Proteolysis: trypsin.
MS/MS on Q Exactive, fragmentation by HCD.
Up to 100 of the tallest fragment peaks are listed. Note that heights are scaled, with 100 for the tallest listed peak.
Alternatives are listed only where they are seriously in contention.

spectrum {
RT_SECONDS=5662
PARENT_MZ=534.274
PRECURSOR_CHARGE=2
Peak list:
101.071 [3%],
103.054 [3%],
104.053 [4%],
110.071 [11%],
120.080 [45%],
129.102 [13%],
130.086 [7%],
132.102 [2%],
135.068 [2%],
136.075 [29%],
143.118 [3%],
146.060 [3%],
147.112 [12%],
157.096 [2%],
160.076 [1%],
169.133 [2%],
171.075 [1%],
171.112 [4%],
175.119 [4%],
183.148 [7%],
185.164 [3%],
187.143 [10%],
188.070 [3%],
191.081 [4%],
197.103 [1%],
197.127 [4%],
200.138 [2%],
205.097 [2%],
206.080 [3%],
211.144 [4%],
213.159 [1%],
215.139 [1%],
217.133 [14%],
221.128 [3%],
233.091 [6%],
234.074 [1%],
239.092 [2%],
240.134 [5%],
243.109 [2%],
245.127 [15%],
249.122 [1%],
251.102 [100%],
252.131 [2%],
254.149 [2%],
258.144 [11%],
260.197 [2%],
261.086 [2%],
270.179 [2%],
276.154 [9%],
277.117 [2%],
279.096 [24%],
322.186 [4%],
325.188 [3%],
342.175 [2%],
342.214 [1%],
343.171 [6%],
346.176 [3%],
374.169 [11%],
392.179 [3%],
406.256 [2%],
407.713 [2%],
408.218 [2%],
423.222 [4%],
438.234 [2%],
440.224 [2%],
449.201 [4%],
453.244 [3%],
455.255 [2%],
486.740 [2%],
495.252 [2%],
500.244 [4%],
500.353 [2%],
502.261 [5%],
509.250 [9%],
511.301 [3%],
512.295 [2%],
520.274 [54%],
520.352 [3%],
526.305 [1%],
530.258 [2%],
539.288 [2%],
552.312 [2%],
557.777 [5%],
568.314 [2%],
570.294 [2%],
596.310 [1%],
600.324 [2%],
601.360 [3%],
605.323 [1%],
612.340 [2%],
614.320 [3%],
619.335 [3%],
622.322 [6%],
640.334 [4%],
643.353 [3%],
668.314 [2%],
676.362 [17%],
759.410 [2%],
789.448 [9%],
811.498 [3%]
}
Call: DYLGVPFEK
Posterior probability: 99%
Modifications: none
Intensity explained: 67%
Protein match: Ssz1 protein (DASC09_049550, A0AAV5QRT9)
Residues: 71-79
Precursor neutral mass: 1066.533 Da
Peak assignments:
- y_1, 147.11
- y_2, 276.15
- y_3, 423.22
- y_4, 520.27
- y_6, 676.36
- y_7, 789.45
- b_2, 279.10
- b_3, 392.18
- b_4, 449.20
- y_1-H2O, 129.10
- y_1-NH3, 130.09
- y_2-H2O, 258.14
- y_4-H2O, 502.26
- b_2-H2O, 261.09
- b_3-H2O, 374.17
- b_5-H2O, 530.26
- a_2, 251.10
- LG-CO internal, 143.12
- GV internal, 157.10
- VP-CO internal, 169.13
- LG internal, 171.11
- VP internal, 197.13
- PF-CO internal, 217.13
- PF internal, 245.13
- FE-CO internal, 249.12
- GVP internal, 254.15
- LGV internal, 270.18
- FE internal, 277.12
- imm F, 120.08
- imm Y, 136.08